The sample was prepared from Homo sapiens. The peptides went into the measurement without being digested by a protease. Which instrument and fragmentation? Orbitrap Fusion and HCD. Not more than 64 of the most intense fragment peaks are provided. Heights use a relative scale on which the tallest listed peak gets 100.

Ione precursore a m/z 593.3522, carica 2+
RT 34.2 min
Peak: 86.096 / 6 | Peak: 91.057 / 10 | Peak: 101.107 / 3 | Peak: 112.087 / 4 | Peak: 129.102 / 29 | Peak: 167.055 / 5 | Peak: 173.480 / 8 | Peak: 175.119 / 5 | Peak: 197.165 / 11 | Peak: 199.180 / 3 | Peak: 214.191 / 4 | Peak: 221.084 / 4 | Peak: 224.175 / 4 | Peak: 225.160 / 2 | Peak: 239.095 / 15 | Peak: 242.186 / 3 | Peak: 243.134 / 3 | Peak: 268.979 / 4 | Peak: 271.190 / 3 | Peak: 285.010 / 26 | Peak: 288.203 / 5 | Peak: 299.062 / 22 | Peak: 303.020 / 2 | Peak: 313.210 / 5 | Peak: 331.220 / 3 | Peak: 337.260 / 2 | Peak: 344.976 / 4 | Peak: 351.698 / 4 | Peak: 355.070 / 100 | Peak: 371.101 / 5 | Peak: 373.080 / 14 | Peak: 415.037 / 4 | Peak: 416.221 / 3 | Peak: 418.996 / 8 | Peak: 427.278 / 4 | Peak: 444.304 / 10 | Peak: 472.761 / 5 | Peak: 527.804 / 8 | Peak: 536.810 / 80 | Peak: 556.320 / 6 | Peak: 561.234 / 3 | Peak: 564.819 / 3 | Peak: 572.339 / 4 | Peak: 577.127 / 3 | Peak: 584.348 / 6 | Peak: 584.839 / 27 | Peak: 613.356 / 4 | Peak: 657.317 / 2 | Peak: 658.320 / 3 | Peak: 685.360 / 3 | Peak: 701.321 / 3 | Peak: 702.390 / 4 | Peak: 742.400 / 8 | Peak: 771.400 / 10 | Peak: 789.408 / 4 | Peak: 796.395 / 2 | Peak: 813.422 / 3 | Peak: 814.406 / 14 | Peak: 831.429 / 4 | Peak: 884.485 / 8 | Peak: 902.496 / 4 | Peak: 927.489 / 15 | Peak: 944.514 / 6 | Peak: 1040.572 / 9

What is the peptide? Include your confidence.
KLLEEERRL (0.99)

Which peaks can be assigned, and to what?
86.096,imm(L/I)
101.107,a(1)
112.087,imm(R-NH3)
214.191,a(2)
224.175,b(2)-H2O
225.160,b(2)-NH3
242.186,b(2)
288.203,y(2)
337.260,b(3)-H2O
351.698,y(5) 2+
416.221,y(6) 2+
427.278,y(3)-NH3
444.304,y(3)
472.761,y(7) 2+
527.804,b(8) 2+
556.320,y(4)-NH3
584.348,precursor-H2O 2+
584.839,precursor-NH3 2+
613.356,b(5)
685.360,y(5)-NH3
702.390,y(5)
742.400,b(6)
813.422,y(6)-H2O
814.406,y(6)-NH3
831.429,y(6)
927.489,y(7)-NH3
944.514,y(7)
1040.572,y(8)-NH3

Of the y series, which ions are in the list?
y2, y3, y5, y6 and y7.

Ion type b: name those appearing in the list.
b2, b5, b6 and b8.

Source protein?
ATP-binding cassette sub-family F member 1 (ABCF1, Q8NE71), residues 389 to 397.

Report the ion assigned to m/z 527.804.
m/z 527.804 is identified as b(8) 2+, representing the first 8 residues (KLLEEERR), charge 2+.